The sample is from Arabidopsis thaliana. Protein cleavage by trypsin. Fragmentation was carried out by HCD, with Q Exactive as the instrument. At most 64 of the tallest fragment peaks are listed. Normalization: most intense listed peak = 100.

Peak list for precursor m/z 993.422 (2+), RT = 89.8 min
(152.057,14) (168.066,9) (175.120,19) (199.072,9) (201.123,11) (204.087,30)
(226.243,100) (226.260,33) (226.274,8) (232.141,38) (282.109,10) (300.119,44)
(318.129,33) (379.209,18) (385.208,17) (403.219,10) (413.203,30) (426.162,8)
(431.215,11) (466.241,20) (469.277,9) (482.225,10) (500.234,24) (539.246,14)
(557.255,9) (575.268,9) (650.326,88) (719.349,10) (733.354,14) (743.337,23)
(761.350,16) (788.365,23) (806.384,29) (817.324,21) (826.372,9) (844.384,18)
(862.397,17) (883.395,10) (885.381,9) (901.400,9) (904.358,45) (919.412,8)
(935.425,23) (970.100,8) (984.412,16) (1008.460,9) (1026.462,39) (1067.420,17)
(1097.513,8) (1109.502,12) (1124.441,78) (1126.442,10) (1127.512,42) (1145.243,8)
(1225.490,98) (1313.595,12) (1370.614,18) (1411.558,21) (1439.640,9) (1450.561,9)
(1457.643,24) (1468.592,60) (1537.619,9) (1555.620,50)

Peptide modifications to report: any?
Yes, the following: phosphorylation on S12.

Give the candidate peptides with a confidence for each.
* ESTLSGWTGYSS[Phospho]PSSFGR [confident, 99%]

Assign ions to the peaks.
175.120: y1 | 232.141: y2 | 379.209: y3 | 466.241: y4 | 650.326: y6 | 817.324: y7 | 904.358: y8 | 1067.420: y9 | 1124.441: y10 | 1225.490: y11 | 1411.558: y12 | 1468.592: y13 | 1555.620: y14 | 885.381: y16++ | 318.129: b3 | 431.215: b4 | 575.268: b6 | 761.350: b7 | 862.397: b8 | 919.412: b9 | 719.349: y7-H3PO4 | 806.384: y8-H3PO4 | 1026.462: y10-H3PO4 | 1127.512: y11-H3PO4 | 1313.595: y12-H3PO4 | 1370.614: y13-H3PO4 | 1457.643: y14-H3PO4 | 1537.619: y14-H2O | 199.072: b2-H2O | 300.119: b3-H2O | 413.203: b4-H2O | 500.234: b5-H2O | 557.255: b6-H2O | 743.337: b7-H2O | 844.384: b8-H2O | 901.400: b9-H2O | 403.219: a4 | 733.354: a7 | 984.412: precursor-H2O++ | 201.123: int(LS)

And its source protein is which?
Calmodulin-binding receptor-like cytoplasmic kinase 1 (CRCK1, Q9FIL7), residues 81 to 98 (other genes whose proteins hold it: 2).

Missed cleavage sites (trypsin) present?
None were missed.

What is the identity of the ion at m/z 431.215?
The signal at m/z 431.215 is annotated b4: the first 4 residues (ESTL), charge 1+.